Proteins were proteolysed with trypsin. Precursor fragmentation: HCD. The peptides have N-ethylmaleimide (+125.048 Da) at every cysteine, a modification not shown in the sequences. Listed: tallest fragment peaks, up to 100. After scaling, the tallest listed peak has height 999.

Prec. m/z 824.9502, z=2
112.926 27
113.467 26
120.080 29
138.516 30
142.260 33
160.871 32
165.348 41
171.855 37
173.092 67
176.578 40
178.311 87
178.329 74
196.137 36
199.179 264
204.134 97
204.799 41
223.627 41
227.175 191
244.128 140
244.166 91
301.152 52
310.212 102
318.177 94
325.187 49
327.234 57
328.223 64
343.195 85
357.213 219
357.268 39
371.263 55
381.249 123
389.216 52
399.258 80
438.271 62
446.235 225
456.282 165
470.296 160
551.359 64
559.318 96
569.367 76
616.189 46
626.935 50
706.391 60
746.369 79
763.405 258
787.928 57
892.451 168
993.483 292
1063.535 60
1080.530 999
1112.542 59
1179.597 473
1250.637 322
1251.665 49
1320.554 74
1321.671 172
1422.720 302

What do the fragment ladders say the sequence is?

Precursor record: m/z 824.9502 | charge 2+ | neutral mass 1647.886 Da.

Stepping through the y ions from the C-terminus, beginning from water plus a proton (19.018):
y2 204.134: +185.116 = a gap that fits G + K (order open)
y3 318.177: +114.043 = N
y4 389.216: +71.039 = A
y5 446.235: +57.019 = G
y6 559.318: +113.083 = L/I
y7 706.391: +147.073 = F
y8 763.405: +57.014 = G
y9 892.451: +129.046 = E
y11 1080.530: +188.079 = a gap that fits G + M, or S + T (order open)
y12 1179.597: +99.067 = V
y13 1250.637: +71.040 = A
y14 1321.671: +71.034 = A
y15 1422.720: +101.049 = T
Gap from the last y ion to MH+: 226.17 = tentatively L/I + L/I

b ladder, starting at 1.007 for a proton, read from the N-terminus:
b2 227.175: +226.168 = tentatively L/I + L/I
b3 328.223: +101.048 = T
b4 399.258: +71.035 = A
b5 470.296: +71.038 = A
b6 569.367: +99.071 = V

That gives <226.168>TAAV<188.079>EGFLGAN<185.116>; these steps do not settle the rest. Read L as L or I.

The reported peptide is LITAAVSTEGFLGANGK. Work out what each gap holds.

Gap 226.168 -> LI (226.168)
Gap 188.079 -> ST (188.080)
Gap 185.116 -> GK (185.116)
Peptide mass: 1647.883 Da (calculated).

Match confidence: firm, 99%
Annotation:
120.08: F immonium
173.09: internal TA
199.18: a(2)
204.13: y(2)
227.18: b(2)
244.13: internal TAA
301.15: y(3)-NH3
310.21: b(3)-H2O
318.18: y(3)
328.22: b(3)
343.20: internal TAAV
357.21: internal ITAA
371.26: a(4)
381.25: b(4)-H2O
389.22: y(4)
399.26: b(4)
446.24: y(5)
470.30: b(5)
551.36: b(6)-H2O
559.32: y(6)
569.37: b(6)
706.39: y(7)
763.41: y(8)
892.45: y(9)
1080.53: y(11)
1179.60: y(12)
1250.64: y(13)
1321.67: y(14)
1422.72: y(15)